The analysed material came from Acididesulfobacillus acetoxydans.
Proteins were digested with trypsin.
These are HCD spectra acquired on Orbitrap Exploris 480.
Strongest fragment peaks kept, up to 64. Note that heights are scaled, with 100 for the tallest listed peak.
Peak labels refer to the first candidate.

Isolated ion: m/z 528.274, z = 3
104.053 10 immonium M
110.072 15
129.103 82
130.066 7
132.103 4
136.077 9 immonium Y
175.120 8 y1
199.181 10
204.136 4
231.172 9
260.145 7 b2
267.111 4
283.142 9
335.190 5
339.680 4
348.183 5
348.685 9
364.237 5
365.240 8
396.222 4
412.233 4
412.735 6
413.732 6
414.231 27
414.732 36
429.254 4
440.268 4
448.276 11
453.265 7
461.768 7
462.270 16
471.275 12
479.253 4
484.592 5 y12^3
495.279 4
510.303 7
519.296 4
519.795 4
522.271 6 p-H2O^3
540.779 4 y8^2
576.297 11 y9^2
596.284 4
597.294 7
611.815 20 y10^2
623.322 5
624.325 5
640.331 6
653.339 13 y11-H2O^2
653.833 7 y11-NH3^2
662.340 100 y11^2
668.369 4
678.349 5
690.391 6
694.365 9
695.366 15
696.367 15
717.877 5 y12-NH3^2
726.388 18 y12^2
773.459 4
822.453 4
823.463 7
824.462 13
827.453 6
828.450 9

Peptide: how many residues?
A total of 13 residues.

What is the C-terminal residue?
Arginine (R).

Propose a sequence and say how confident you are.
MKTAAQYEESLRR (99%)